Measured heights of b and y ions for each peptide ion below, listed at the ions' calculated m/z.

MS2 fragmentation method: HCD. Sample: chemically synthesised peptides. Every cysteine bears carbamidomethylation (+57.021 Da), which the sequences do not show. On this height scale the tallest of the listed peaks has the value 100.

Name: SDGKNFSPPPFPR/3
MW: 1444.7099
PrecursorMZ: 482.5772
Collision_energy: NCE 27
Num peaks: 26
175.119 2 y1
203.066 12 b2
258.650 5 y4^2+
260.088 1 b3
272.172 4 y2
307.176 39 y5^2+
325.151 2 b6^2+
355.703 79 y6^2+
368.667 9 b7^2+
388.183 2 b4
399.219 1 y7^2+
417.193 12 b8^2+
419.240 5 y3
465.719 2 b9^2+
502.226 3 b5
516.293 96 y4
593.822 1 y10^2+
613.346 100 y5
622.333 5 y11^2+
649.294 13 b6
679.846 2 y12^2+
710.398 65 y6
736.326 39 b7
797.430 3 y7
833.379 2 b8
1058.542 1 y9

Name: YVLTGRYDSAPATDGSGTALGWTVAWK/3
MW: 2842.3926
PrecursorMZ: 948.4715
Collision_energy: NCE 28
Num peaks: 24
147.113 23 y1
263.139 32 b2
333.192 24 y2
404.229 27 y3
503.298 12 y4
604.345 20 y5
784.373 10 b15^2+
790.425 22 y6
847.446 64 y7
856.400 10 b17^2+
859.431 29 y17^2+
960.530 44 y8
968.484 20 b8
1055.516 19 b9
1126.553 100 b10
1132.615 16 y10
1189.636 28 y11
1234.596 15 y24^2+
1276.668 9 y12
1291.138 11 y25^2+
1294.643 27 b12
1333.690 16 y13
1448.717 10 y14
1510.717 12 b14

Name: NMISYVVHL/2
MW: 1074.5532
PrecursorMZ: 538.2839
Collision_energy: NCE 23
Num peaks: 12
132.102 5 y1
246.091 58 b2
269.161 16 y2
359.175 35 b3
368.229 7 y3
415.742 3 y7^2+
446.207 4 b4
467.298 8 y4
481.262 2 y8^2+
630.361 18 y5
717.393 100 y6
830.477 99 y7

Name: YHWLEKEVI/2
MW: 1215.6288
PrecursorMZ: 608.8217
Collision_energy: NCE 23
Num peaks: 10
301.130 94 b2
487.209 23 b3
493.740 22 b7^2+
527.290 22 y8^2+
543.274 100 b8^2+
729.336 18 b5
730.435 28 y6
916.514 75 y7
986.473 27 b7
1085.542 23 b8

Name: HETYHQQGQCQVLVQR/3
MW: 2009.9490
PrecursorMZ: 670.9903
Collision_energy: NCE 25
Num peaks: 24
175.119 24 y1
267.109 89 b2
303.178 38 y2
398.672 50 b6^2+
402.246 42 y3
462.702 63 b7^2+
491.212 33 b8^2+
515.330 82 y4
555.242 67 b9^2+
614.398 77 y5
635.257 46 b10^2+
668.279 35 b5
672.346 34 y11^2+
699.286 57 b11^2+
740.875 30 y12^2+
742.457 43 y6
748.820 62 b12^2+
805.362 30 b13^2+
822.407 21 y13^2+
872.931 100 y14^2+
902.488 65 y7
924.396 23 b7
937.452 86 y15^2+
1087.568 76 y9

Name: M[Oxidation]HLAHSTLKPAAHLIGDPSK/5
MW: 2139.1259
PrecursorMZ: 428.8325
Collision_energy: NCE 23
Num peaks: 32
147.113 12 y1
166.102 3 y3^2+
234.145 7 y2
285.102 4 b2
303.644 11 b5^2+
308.669 5 y6^2+
331.198 100 y3
345.852 5 b9^3+
347.160 6 b6^2+
365.211 6 y7^2+
369.205 50 y11^3+
378.203 3 b10^3+
397.684 13 b7^2+
398.186 6 b3
401.882 2 b11^3+
433.740 2 y8^2+
446.225 7 y4
454.226 14 b8^2+
471.247 64 b13^3+
483.280 2 y14^3+
503.246 56 y5
504.777 5 y10^2+
508.942 39 b14^3+
512.291 14 y15^3+
518.274 10 b9^2+
553.304 36 y11^2+
565.643 4 b16^3+
603.986 20 b17^3+
616.330 13 y6
706.367 7 b13^2+
729.414 4 y7
907.445 3 b8

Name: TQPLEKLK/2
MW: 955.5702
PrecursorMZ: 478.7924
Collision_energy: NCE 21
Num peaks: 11
147.113 1 y1
230.114 56 b2
260.197 1 y2
364.239 9 y6^2+
388.292 1 y3
428.269 1 y7^2+
440.250 1 b4
517.334 1 y4
630.419 1 y5
727.471 100 y6
810.472 1 b7

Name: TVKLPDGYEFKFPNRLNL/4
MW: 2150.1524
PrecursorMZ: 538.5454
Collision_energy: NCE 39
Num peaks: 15
132.102 43 y1
201.123 29 b2
270.181 13 b5^2+
363.716 6 y6^2+
442.302 16 b4
501.298 7 y8^2+
515.330 7 y4
629.373 14 y5
639.354 6 y10^2+
711.404 9 b7
726.426 100 y6
855.436 7 y14^2+
873.494 55 y7
1001.589 12 y8
1148.657 7 y9

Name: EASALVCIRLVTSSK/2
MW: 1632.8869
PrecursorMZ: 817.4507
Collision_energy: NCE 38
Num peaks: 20
147.113 40 y1
201.087 44 b2
234.145 34 y2
288.119 33 b3
321.177 28 y3
359.156 29 b4
422.225 32 y4
472.240 12 b5
571.309 7 b6
638.376 8 y11^2+
790.478 19 y7
903.562 24 y8
1000.524 7 b9
1063.593 100 y9
1113.609 12 b10
1162.661 90 y10
1212.677 10 b11
1275.745 46 y11
1346.782 21 y12
1433.814 16 y13